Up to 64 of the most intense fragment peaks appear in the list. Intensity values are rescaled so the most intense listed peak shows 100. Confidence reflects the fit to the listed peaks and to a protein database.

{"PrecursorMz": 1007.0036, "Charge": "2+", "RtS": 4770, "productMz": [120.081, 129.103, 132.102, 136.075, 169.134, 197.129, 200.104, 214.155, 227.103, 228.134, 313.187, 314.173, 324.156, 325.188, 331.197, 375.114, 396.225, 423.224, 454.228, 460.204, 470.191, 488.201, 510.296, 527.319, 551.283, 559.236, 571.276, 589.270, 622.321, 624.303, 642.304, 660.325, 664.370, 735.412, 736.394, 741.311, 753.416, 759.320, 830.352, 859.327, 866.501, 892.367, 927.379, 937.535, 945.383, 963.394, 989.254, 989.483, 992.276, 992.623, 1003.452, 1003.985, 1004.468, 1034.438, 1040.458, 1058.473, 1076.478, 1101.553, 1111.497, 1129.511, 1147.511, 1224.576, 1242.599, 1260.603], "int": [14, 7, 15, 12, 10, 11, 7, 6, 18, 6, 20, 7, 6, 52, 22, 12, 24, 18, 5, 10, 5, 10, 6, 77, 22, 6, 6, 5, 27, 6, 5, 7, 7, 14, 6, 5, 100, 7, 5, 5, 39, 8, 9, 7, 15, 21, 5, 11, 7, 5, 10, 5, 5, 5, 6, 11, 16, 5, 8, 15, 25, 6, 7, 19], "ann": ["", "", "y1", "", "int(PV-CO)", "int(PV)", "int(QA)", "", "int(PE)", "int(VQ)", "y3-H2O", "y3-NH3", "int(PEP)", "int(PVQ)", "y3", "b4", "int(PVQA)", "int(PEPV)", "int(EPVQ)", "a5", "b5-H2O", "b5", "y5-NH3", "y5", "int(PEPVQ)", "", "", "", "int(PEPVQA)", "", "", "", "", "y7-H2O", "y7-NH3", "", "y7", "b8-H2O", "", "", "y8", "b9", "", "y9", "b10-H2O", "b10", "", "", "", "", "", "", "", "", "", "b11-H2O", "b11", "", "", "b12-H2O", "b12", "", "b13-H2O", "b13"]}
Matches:
- SGDDISTTDALALPEPVQAL (99%)
Calculated monoisotopic mass: 2011.9950 Da | Error: -1.2 ppm | Share of listed intensity explained: 79% | Bond coverage: 10 of 19 | Organism: Aspergillus oryzae | Observed mass: 2011.993 Da | Cleavage: one end was not made by the enzyme | Residues the ladder does not order: S1-D4, S6-D9, P14-E15, P16-V17, Q18-A19

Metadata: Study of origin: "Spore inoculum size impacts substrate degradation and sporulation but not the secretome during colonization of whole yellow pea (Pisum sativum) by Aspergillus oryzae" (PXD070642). Organisms in this study: Lathyrus oleraceus and Aspergillus oryzae RIB40. Sample details: material: aqueous extract of colonized pea; time: 7 days; medium: whole yellow pea (solid-state fermentation). Protein cleavage by trypsin. The mass spectrometer used for acquisition was Orbitrap Exploris 480.